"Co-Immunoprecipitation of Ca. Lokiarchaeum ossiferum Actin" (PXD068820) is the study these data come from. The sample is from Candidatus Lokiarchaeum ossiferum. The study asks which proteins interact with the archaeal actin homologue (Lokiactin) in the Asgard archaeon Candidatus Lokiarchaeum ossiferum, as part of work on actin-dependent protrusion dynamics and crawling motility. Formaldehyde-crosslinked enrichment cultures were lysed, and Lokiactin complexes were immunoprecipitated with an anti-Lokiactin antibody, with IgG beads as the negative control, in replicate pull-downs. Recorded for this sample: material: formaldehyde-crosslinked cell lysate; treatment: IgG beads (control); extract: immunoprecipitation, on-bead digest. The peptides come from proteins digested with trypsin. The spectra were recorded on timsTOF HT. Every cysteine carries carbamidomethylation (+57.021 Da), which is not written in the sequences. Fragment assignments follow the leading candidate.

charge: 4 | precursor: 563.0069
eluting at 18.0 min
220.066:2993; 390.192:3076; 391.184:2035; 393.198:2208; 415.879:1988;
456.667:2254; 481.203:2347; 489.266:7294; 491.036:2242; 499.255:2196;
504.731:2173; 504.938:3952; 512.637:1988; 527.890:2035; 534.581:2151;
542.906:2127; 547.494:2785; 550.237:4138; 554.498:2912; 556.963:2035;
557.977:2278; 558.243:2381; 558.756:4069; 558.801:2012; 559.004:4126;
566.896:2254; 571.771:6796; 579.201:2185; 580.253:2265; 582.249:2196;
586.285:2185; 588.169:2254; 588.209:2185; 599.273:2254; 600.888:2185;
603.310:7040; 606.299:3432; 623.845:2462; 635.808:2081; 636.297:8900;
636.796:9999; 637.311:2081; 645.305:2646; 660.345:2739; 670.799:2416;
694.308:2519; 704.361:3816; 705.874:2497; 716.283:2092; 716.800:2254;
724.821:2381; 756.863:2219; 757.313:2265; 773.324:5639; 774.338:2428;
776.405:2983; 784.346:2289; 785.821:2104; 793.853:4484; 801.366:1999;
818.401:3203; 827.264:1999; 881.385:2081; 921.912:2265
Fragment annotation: 481.203: y8-NH3++ | 489.266: y4 | 558.756: precursor-NH3++++ | 559.004: precursor-NH3++++ iso1 | 571.771: b10++ | 586.285: y5-NH3 | 603.310: y5 | 606.299: b5 | 636.297: b11++ | 636.796: b11++ iso1 | 704.361: y6 | 773.324: b13++ | 776.405: b7 | 801.366: y7-NH3 | 818.401: y7
Putative peptide: YRQTGLGHNDECNTNVNEK
Conf.: 0.99
Mods: only the fixed ones | Calculated monoisotopic mass: 2247.9927 Da | Mass error: +2.6 ppm | Share of listed intensity explained: 38% | Species: Candidatus Lokiarchaeum | Neutral mass: 2247.998 Da | Order taken from the database: Y1-G5, L6-G7, H8-D10, V16-K19